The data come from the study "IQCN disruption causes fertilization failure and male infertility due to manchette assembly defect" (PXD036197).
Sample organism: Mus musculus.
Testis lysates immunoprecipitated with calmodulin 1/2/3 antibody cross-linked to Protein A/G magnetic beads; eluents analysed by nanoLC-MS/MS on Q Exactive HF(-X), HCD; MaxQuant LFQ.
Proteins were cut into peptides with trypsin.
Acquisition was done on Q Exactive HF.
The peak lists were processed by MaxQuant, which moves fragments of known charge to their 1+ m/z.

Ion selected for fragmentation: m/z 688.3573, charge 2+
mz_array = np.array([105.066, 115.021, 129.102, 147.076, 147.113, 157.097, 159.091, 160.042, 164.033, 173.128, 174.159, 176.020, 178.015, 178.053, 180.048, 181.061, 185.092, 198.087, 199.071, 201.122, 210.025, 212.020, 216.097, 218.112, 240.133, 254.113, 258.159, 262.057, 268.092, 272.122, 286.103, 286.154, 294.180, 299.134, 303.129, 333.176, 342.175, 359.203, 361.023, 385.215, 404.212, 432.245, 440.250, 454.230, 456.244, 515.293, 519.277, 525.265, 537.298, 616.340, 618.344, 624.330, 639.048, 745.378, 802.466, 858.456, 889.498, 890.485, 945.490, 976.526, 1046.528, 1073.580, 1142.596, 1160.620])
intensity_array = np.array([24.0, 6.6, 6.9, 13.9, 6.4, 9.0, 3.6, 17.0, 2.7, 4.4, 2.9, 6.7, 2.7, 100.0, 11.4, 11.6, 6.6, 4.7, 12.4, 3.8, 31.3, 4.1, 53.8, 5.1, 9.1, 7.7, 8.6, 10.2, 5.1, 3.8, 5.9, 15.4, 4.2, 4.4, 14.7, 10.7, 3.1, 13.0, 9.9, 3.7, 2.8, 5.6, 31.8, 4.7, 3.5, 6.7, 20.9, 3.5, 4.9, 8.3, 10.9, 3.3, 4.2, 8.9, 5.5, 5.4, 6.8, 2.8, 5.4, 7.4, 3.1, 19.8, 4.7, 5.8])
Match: SQSPSSLAVSVGEK
Assignment confidence: 99%
Mods: none
Molecular formula: C57H98N16O23
Calculated monoisotopic mass: 1374.6991 Da
Precursor mass error: +0.7 ppm
Backbone bonds with an ion: 10 of 13
Measured neutral mass: 1374.700 Da
Peptide ends: one end was not made by the enzyme
Annotated peaks: 147.113: y1, 333.176: y3, 432.245: y4, 519.277: y5, 618.344: y6, 802.466: y8, 889.498: y9, 976.526: y10, 1073.580: y11, 537.298: y11++, 1160.620: y12, 216.097: b2, 303.129: b3, 129.102: y1-H2O, 1142.596: y12-H2O, 198.087: b2-H2O, 199.071: b2-NH3, 286.103: b3-NH3, 254.113: internal SPS-H2O, 272.122: internal SPS, 456.244: internal PSSLA